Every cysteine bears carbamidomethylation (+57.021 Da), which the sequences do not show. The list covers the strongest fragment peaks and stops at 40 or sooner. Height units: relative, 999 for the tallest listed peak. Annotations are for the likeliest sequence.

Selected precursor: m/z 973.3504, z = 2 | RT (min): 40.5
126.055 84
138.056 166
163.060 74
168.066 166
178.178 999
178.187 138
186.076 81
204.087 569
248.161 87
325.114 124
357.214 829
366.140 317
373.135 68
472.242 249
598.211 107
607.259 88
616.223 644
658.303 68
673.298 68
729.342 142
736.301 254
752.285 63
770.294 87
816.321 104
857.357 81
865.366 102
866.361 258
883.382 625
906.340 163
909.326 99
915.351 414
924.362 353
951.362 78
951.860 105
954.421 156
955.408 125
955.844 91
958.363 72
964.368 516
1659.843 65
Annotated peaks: 248.161 (y2+ +TK); 607.259 (y5+ +DED); 736.301 (y6+ +E); 816.321 (y14-H3PO4++); 924.362 (p-H3PO4++)
Matches:
1. ESSES(+79.97)TNTT(+79.97)IEDEDTK (prob. 10%)
2. ESS(+79.97)ESTNTT(+79.97)IEDEDTK (prob. 10%)
3. ESSES(+79.97)TNT(+79.97)TIEDEDTK (prob. 10%)
4. ESS(+79.97)ESTNT(+79.97)TIEDEDTK (prob. 10%)
Too few site-determining ions to place the modification firmly.

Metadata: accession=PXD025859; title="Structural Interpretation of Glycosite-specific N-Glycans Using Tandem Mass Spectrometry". Recorded for this sample: organism: Mus musculus; material: brain; treatment: fucosidase. Protease: trypsin. Instrument = Orbitrap Fusion Lumos; fragmentation = HCD.